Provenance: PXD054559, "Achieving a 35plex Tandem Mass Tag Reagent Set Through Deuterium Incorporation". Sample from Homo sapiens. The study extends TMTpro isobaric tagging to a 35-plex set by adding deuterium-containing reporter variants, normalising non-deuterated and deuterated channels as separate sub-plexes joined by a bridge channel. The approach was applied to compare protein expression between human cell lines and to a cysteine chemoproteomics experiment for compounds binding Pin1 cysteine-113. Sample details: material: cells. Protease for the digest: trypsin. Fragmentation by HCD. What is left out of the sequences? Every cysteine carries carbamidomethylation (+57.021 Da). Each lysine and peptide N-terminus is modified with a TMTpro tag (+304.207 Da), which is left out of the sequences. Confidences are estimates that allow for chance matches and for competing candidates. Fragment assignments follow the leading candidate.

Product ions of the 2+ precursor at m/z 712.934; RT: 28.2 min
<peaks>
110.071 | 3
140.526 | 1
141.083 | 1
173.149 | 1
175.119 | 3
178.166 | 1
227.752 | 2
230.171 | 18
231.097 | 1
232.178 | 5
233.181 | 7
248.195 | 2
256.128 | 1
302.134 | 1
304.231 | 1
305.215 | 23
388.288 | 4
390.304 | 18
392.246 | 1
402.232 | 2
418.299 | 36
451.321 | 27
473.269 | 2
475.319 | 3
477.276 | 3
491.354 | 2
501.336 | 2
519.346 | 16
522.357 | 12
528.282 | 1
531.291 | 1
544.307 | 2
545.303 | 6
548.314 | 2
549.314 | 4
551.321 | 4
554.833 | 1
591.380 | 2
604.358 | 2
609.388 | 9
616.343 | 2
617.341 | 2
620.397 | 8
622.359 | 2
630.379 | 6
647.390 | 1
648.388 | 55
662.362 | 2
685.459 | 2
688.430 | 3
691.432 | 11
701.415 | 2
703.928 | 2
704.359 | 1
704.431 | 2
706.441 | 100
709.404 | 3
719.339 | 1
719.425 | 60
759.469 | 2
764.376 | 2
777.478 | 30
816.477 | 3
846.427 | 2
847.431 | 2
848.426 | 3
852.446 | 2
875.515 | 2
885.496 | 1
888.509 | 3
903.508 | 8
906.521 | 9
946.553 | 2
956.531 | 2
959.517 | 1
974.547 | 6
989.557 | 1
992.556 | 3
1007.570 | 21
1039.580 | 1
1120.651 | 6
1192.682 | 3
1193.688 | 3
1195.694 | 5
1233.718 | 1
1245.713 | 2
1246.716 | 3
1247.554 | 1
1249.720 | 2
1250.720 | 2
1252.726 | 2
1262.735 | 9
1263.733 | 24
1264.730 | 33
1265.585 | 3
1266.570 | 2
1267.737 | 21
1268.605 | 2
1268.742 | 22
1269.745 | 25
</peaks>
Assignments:
231.10	TE internal
256.13	APS internal
302.13	TEA internal
305.22	cleaved tag
390.30	a(1)
418.30	b(1)
451.32	y(1)
491.35	a(2)
501.34	b(2)-H2O
519.35	b(2)
522.36	y(2)
591.38	y(3)-H2O
609.39	y(3)
620.40	a(3)
630.38	b(3)-H2O
648.39	b(3)
688.43	y(4)-H2O
691.43	a(4)
701.42	b(4)-H2O
703.93	prec-H2O^2+
704.43	prec-H2O^2+ 13C
706.44	y(4)
719.43	b(4)
759.47	y(5)-H2O
777.48	y(5)
816.48	b(5)
875.52	a(6)
885.50	b(6)-H2O
888.51	y(6)-H2O
903.51	b(6)
906.52	y(6)
946.55	a(7)
956.53	b(7)-H2O
974.55	b(7)
989.56	y(7)-H2O
1007.57	y(7)
Assignment: LTEAPSAK
Certainty: 99%
Mods: only the fixed ones | Theoretical neutral mass: 1423.8532 Da | Intensity explained: 63% | Cleavages seen: 7 of 7 | From protein: M-phase phosphoprotein 8 (MPHOSPH8, Q99549) | Taxon: Homo sapiens | Precursor neutral mass: 1423.853 Da